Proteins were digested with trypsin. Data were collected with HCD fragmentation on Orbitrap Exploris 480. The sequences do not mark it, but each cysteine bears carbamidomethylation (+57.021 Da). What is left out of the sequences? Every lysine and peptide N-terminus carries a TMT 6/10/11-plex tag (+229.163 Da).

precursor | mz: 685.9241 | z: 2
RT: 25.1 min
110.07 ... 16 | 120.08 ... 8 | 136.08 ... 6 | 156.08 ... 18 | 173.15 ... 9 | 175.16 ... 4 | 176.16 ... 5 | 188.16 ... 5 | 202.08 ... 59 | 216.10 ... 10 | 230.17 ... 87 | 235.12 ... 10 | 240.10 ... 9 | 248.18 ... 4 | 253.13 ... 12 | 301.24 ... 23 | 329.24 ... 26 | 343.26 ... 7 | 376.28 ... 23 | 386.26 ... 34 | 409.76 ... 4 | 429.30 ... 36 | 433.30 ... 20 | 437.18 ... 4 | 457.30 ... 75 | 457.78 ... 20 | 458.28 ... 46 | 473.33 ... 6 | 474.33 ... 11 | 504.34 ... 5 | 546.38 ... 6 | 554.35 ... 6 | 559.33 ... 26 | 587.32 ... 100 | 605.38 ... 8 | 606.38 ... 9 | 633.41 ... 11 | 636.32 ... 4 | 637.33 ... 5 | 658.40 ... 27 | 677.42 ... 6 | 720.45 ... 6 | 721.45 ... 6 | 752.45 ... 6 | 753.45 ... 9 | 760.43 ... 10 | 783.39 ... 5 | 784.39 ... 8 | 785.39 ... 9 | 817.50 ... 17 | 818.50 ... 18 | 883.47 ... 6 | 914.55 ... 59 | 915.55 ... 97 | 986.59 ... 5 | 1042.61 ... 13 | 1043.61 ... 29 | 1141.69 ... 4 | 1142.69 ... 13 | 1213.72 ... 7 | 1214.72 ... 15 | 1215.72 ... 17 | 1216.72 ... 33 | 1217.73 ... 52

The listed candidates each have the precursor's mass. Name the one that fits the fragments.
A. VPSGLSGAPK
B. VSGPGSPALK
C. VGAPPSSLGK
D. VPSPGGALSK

C
The matched b and y ions number 4 for A, 3 for B, 13 for C and 3 for D.

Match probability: 0.99
Assignments: 230.17 [whole tag] | 301.24 [a1] | 329.24 [b1] | 376.28 [y1] | 386.26 [b2] | 429.30 [a3] | 433.30 [y2] | 457.30 [b3] | 457.78 [y7(2+)] | 546.38 [y3] | 554.35 [b4] | 633.41 [y4] | 720.45 [y5] | 817.50 [y6] | 914.55 [y7] | 1042.61 [y9]